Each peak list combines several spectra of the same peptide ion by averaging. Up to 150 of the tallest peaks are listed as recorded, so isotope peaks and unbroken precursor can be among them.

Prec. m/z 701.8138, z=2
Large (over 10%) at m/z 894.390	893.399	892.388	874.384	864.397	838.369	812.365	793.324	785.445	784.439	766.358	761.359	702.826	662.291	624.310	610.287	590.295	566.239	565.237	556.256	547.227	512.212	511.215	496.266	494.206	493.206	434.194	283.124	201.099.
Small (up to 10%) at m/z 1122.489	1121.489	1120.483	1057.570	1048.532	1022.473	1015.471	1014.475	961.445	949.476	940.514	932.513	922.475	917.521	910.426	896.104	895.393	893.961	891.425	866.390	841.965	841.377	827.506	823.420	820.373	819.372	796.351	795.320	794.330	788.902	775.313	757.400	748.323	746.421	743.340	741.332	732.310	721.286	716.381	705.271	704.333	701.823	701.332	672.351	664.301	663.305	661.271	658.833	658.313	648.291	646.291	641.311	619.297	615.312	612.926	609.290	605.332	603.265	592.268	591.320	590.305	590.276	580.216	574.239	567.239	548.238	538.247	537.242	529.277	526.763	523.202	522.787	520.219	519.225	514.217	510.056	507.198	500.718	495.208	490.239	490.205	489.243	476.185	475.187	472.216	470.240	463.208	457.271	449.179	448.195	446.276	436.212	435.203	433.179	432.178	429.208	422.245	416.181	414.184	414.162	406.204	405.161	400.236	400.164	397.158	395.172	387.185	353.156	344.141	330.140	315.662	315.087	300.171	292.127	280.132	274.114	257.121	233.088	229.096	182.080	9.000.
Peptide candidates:
#1 MGSFAAPMVPMTY - 99%
Mods: none
Chemical formula: C63H95N13O17S3
Order not shown by the fragments: M1-A6
Fragment assignments: 182.080: y(1) | 283.124: y(2) | 414.162: y(3) | 511.215: y(4) | 610.287: y(5) | 741.332: y(6) | 838.369: y(7) | 565.237: b(6) | 662.291: b(7) | 793.324: b(8) | 892.388: b(9) | 1120.483: b(11) | 493.206: y(4)-H2O | 592.268: y(5)-H2O | 820.373: y(7)-H2O | 405.161: b(4)-H2O | 476.185: b(5)-H2O | 547.227: b(6)-H2O | 775.313: b(8)-H2O | 874.384: b(9)-H2O | 537.242: a(6) | 864.397: a(9) | 201.099: internal PM-CO | 229.096: internal PM | 233.088: internal MT | 274.114: internal GSF-H2O | 292.127: internal GSF | 330.140: internal PMT | 429.208: internal VPMT | 556.256: internal PMVPM | 494.206: y(4)-H2O M+1 | 495.208: y(4)-H2O M+2 | 512.212: y(4) M+1 | 548.238: b(6)-H2O M+1 | 663.305: b(7) M+1 | 794.330: b(8) M+1 | 795.320: b(8) M+2 | 893.399: b(9) M+1 | 894.390: b(9) M+2 | 895.393: b(9) M+3 | 1121.489: b(11) M+1 | 1122.489: b(11) M+2

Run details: Sampled organism(s): Zea mays. Fragmentation technique: CID.